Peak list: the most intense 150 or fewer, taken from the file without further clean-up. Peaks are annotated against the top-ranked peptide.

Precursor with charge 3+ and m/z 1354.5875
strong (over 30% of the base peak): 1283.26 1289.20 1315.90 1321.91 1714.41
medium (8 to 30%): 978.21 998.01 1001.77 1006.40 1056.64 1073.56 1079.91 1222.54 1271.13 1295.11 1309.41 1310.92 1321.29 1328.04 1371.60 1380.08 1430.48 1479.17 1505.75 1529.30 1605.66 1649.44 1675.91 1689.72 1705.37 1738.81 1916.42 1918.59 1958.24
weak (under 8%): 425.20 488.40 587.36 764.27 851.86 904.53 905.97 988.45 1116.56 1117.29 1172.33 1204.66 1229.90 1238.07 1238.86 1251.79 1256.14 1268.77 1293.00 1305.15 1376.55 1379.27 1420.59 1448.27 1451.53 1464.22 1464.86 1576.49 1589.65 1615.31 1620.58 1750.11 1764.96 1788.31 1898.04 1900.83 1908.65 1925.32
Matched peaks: p-H3PO4+++ = 1321.91, b28++ = 1714.41, b32++ = 1958.24, b11 = 1222.54, b29-H3PO4++ = 1738.81, y22-H3PO4++ = 1371.60, b27++ = 1649.44, b18++ = 1073.56, b28-H2O++ = 1705.37, y12 = 1505.75, y8 = 1006.40, b9 = 978.21, y32-H3PO4++ = 1925.32, b14-H2O = 1589.65, b24++ = 1464.86, y8-H2O = 988.45, b20-H3PO4++ = 1172.33, y22++ = 1420.59, y11 = 1376.55, y9-H2O = 1116.56, y4 = 488.40, y6 = 764.27
Potential peptides:
1) NASTSFQELEDKKELS(ph)EES(ph)EDEELQLEEFPMLK, tentative, 55%
2) NAS(ph)TSFQELEDKKELSEES(ph)EDEELQLEEFPMLK, speculative, 15%
3) NASTS(ph)FQELEDKKELSEES(ph)EDEELQLEEFPMLK, speculative, 10%
4) NAST(ph)SFQELEDKKELSEES(ph)EDEELQLEEFPMLK, speculative, 5%
Protein: DnaJ homolog subfamily C member 2 (Dnajc2, P54103) | Residues: 45-77 | Organism: Mus musculus | Neutral mass: 4060.741 Da

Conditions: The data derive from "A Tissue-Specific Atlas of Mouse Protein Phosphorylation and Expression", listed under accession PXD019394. In terms of species, the sample is from Mus musculus. The sample: run type: fraction series; material: testis; extract: phosphopeptides, SCX-IMAC enrichment; fraction: 10. Digestion enzyme: trypsin. The instrument was LTQ Orbitrap, and the fragmentation method was CID. Fragment masses are of low resolution, good to about 0.5 m/z.